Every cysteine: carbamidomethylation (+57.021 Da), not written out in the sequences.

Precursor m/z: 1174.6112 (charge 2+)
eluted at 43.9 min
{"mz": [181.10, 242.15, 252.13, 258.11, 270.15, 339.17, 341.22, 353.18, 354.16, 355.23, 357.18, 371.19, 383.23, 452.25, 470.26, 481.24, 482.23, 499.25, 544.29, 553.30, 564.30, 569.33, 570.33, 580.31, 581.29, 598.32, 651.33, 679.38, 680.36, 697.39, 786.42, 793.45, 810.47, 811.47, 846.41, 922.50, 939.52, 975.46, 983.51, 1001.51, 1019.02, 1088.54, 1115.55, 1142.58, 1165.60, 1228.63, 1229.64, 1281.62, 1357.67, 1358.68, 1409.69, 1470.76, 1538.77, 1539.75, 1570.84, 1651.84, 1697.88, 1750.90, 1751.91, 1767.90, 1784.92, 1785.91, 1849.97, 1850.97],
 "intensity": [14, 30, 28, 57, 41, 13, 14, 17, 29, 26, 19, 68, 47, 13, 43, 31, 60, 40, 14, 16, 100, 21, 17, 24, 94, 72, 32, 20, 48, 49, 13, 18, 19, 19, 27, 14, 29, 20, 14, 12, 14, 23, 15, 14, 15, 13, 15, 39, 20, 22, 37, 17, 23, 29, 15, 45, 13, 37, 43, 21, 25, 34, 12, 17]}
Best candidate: QEIQVVLEKPNGFSQSPTALY
P(correct): 99%
Other contenders: none
PTMs: none
Molecular formula: C106H166N26O34
Precursor error: +0.8 ppm
Matched intensity: 80%
Backbone bonds with an ion: 10 of 20
Protein: Tuftelin (TUFT1, Q9NNX1)
Residues: 135-155
Protein's organism: Homo sapiens
Observed mass: 2347.208 Da
Stretches of unproven order: Q1-E2, P10-Q15, P17-Y21
Assigned peaks:
mz,ion
564.30,y5
581.29,b5-NH3
598.32,b5
371.19,b3
482.23,b4-NH3
258.11,b2
697.39,b6
680.36,b6-NH3
383.23,internal PTAL
1651.84,y15
1751.91,y16 13C
470.26,internal EIQV
270.15,internal PTA
499.25,b4
1281.62,y12
1409.69,y13
1750.90,y16
1785.91,b16 13C
651.33,y6
481.24,b4-H2O
242.15,internal IQ
939.52,b8
354.16,b3-NH3
252.13,internal PTA-H2O
1784.92,b16
580.31,b5-H2O
1538.77,y14
1767.90,b16-NH3
679.38,b6-H2O
357.18,internal SPTA
811.47,b7 13C
810.47,b7
793.45,b7-NH3
570.33,a5
353.18,b3-H2O
1850.97,y17 13C
1165.60,parent-H2O^2
341.22,internal IQV
983.51,b18-NH3^2
1019.02,b19-NH3^2
922.50,b8-NH3
1697.88,b15
1849.97,y17

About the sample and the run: Sample origin: Homo sapiens. Peptide fragmentation: HCD.